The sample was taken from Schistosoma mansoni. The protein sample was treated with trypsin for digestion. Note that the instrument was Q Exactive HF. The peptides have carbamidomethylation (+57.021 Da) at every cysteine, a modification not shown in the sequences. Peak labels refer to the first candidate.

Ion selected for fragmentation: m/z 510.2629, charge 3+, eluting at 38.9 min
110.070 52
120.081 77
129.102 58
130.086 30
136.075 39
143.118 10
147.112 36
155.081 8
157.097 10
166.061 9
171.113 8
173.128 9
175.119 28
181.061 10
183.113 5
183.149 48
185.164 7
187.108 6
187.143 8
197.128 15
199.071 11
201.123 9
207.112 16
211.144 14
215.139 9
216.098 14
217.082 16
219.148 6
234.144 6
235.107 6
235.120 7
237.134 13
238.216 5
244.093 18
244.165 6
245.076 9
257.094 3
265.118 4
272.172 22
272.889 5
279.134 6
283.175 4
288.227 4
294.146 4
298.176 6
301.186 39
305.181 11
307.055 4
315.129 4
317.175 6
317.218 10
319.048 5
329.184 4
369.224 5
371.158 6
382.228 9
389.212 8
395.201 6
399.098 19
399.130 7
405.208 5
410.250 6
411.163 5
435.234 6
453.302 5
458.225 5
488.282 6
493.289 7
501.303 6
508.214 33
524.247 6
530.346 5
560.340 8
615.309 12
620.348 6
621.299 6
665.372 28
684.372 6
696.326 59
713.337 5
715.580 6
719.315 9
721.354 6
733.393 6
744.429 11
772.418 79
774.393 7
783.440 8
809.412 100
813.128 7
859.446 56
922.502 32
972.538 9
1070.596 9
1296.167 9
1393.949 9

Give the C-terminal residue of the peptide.
Arginine (R)

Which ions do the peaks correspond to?
175.119 y1 +R; 405.208 y3 +TE; 696.326 y5 +YQ; 809.412 y6 +I; 922.502 y7 +I; 197.128 b2 +VP; 371.158 int PSAD; 411.163 int SADH; 508.214 int PSADH; 621.299 int PSADHI; 110.070 imm. H; 136.075 imm. Y

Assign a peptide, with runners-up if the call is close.
VPSADHIIYQTER
Match confidence: 99%

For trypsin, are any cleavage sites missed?
No.

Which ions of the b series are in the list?
b2.

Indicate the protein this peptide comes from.
Malectin domain-containing protein (A0A5K4F9E9), residues 16 to 28.